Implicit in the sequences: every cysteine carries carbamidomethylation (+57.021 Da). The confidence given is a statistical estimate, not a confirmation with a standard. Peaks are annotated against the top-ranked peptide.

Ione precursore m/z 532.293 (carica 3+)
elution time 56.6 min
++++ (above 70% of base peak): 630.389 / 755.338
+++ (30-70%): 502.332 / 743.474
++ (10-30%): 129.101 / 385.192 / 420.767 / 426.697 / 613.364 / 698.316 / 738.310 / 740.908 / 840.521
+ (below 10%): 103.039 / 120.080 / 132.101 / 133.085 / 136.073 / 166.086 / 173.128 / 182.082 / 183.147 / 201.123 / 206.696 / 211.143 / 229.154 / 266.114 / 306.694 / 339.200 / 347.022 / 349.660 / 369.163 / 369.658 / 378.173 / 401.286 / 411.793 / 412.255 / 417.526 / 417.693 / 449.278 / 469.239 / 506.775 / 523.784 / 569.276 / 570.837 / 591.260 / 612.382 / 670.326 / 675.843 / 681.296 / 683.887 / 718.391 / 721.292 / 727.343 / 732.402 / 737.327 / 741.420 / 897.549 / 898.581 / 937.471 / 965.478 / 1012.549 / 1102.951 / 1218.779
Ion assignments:
- 132.101: y1 +L
- 401.286: y3 +RL
- 502.332: y4 +T
- 630.389: y5 +Q
- 743.474: y6 +L
- 840.521: y7 +P
- 420.767: y7²⁺
- 897.549: y8 +G
- 449.278: y8²⁺
- 683.887: y12²⁺
- 740.908: y13²⁺ +N
- 385.192: b3 +NNR
- 569.276: b5 +PS
- 698.316: b6 +E
- 349.660: b6²⁺
- 755.338: b7 +G
- 378.173: b7²⁺
- 426.697: b8²⁺ +P
- 965.478: b9 +L
- 675.843: b12²⁺ +QTR
- 612.382: y5-H2O
- 613.364: y5-NH3
- 306.694: y5-H2O²⁺
- 412.255: y7-NH3²⁺
- 732.402: y13-NH3²⁺
- 681.296: b6-NH3
- 737.327: b7-H2O
- 738.310: b7-NH3
- 369.163: b7-H2O²⁺
- 369.658: b7-NH3²⁺
- 417.693: b8-H2O²⁺
- 670.326: a6
- 727.343: a7
- 183.147: internal-PL-CO
- 211.143: internal-PL
- 339.200: internal-PLQ
Potential peptides:
* NNRPSEGPLQTRLL	99%
Formula: C67H115N23O22
Monoisotopic mass: 1593.8587 Da
Intensity explained: 82%
Protein match: Clathrin heavy chain 1 (CLTC, Q00610)
Precursor neutral mass: 1593.857 Da

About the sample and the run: Sampled organism(s): Homo sapiens. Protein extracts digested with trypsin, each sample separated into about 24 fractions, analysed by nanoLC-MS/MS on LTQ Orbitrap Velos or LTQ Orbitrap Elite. Method used for fragmentation: HCD.